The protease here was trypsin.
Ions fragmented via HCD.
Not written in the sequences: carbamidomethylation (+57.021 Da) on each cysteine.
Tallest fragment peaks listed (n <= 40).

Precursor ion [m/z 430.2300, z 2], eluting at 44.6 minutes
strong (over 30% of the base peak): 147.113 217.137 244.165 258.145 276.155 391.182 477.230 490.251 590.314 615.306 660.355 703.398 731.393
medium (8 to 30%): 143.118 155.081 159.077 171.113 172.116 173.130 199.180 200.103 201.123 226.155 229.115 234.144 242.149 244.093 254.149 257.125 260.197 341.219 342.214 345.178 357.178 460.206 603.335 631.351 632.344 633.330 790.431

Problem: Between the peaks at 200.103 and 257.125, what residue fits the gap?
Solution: Taking the difference yields 57.022, in agreement with glycine (G), residue mass 57.021.

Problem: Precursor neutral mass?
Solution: The value is 858.445 Da, the product of (m/z − 1.00728) and 2.

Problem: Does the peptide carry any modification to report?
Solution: No, none.

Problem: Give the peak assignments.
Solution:
- y_6, 660.36
- y_4, 490.25
- y_7, 731.39
- y_2, 276.16
- y_3, 391.18
- y_2-H2O, 258.15
- y_1, 147.11
- b_4, 257.13
- y_5, 603.34
- int(GI-CO), 143.12
- b_3, 200.10
- int(AGI), 242.15
- int(GI), 171.11
- int(AGIV), 341.22

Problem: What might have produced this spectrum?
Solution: GAAGIVDEK
Match probability: 0.99

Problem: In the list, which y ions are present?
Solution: y1, y2, y3, y4, y5, y6 and y7.

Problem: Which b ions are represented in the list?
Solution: b3 and b4.